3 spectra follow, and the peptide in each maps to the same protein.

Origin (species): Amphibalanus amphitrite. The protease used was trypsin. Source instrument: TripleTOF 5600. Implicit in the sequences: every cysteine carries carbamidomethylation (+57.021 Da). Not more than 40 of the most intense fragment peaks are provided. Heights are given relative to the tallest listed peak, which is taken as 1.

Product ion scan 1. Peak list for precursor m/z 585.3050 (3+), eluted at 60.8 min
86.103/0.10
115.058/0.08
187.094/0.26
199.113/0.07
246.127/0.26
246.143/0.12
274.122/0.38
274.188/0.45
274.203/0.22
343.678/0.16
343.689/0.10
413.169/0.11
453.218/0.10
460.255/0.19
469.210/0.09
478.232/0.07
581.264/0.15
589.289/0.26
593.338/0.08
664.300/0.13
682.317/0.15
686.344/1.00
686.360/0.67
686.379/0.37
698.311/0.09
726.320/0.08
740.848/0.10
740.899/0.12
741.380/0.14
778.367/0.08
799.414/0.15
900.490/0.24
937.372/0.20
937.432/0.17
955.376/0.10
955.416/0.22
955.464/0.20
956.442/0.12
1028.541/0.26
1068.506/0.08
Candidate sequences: {"SWSDLHQTIPEADVR": 0.99}
Identified fragments:
a2 246.127
b2 274.122
y2 274.188
y6++ 343.678
PEAD internal 413.169
y4 460.255
b8-H2O++ 469.210
b8++ 478.232
y5 589.289
y6 686.344
b6 726.320
b13++ 740.848
y7 799.414
y8 900.490
b8-H2O 937.432
b8 955.416
y9 1028.541
b9 1068.506

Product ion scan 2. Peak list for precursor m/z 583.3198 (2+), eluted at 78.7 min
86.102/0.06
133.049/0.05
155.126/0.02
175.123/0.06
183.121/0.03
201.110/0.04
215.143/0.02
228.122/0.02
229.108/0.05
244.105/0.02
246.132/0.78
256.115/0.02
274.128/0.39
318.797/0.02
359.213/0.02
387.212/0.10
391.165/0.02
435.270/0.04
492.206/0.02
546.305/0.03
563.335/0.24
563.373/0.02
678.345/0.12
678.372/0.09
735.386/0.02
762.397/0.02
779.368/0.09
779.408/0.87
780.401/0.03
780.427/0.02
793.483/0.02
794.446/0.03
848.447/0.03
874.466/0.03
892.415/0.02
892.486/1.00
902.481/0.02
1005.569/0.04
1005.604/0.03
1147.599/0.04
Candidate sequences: {"CLITDQFLR": 0.99}
Identified fragments:
y1 175.123
IT internal 215.143
a2 246.132
b2-H2O 256.115
b2 274.128
a3 359.213
b3 387.212
DQF internal 391.165
y3 435.270
TDQF internal 492.206
y4-NH3 546.305
y4 563.335
y5 678.345
y6-NH3 762.397
y6 779.408
y6 iso1 780.401
y7-H2O 874.466
y7 892.486
y8 1005.569

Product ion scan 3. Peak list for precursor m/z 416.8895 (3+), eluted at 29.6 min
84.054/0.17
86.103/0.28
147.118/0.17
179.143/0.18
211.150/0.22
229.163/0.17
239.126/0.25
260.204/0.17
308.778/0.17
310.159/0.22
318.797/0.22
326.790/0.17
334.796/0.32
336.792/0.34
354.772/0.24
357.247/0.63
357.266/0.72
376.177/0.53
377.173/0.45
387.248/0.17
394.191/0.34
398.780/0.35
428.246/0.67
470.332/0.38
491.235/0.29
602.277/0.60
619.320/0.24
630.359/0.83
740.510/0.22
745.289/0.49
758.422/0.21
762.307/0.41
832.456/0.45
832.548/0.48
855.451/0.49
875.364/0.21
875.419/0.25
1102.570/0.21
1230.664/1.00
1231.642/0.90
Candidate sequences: {"QQHPQCLPLK": 0.99}
Identified fragments:
y1 147.118
y2 260.204
b5++ 310.159
y3 357.247
b3-H2O 376.177
b3 394.191
y7++ 428.246
y4 470.332
b4 491.235
b5-NH3 602.277
y5 630.359
y6 758.422
b6-NH3 762.307
y7 855.451
b7-NH3 875.364
b9 1102.570

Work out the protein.
Peroxidase (Pxd_6, A0A6A4WS95).

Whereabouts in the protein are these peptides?
QQHPQCLPLK (326-335), SWSDLHQTIPEADVR (642-656), CLITDQFLR (691-699).

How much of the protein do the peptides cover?
Coverage = 34/775 residues = 4%.